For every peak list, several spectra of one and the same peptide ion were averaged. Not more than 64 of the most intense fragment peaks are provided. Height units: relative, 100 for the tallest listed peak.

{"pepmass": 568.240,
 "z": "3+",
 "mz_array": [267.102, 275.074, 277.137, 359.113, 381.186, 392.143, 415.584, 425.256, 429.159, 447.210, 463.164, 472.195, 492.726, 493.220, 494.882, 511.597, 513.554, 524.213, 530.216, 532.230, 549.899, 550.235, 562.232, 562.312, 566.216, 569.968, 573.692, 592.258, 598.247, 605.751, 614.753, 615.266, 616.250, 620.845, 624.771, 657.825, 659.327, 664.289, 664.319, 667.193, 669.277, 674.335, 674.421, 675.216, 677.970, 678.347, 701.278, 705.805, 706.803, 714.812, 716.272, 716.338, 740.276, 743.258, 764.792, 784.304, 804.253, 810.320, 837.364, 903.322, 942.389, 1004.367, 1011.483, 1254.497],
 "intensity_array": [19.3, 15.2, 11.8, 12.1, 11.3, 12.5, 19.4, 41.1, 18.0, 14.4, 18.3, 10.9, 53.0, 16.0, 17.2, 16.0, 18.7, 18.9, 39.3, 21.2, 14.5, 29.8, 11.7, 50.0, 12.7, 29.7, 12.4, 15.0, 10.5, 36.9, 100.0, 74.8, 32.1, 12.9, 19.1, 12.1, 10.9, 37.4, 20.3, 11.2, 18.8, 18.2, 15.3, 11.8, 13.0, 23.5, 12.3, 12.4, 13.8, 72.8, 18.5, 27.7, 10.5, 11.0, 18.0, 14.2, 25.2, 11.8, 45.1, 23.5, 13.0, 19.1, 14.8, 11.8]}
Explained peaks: 425.256 y3 +IHR; 562.312 y4 +H; 837.364 y6 +C[+57.0215]N[+0.9840]; 492.726 y7 2+ +F; 550.235 y8 2+ +D; 614.753 y9 2+ +E; 664.289 y10 2+ +V; 714.812 y11 2+ +T; 530.216 y12 3+ +C[+57.0215]; 275.074 b3 +GGC[+57.0215]; 764.792 b13 2+; 605.751 y9-H2O 2+; 705.805 y11-H2O 2+; 562.232 p-H2O 3+; 392.143 int EDF; 493.220 y7 2+ isotope
Putative peptide: GGC[+57.0215]TVEDFC[+57.0215]N[+0.9840]HIHR (prob. 99%)
Calculated mass: 1701.6988 Da | Explained intensity: 41% | Cleavages seen: 10 of 13 | Stretches of unproven order: C9-N10, I12-H13

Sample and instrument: Sample species: Zea mays. Acquired with CID fragmentation.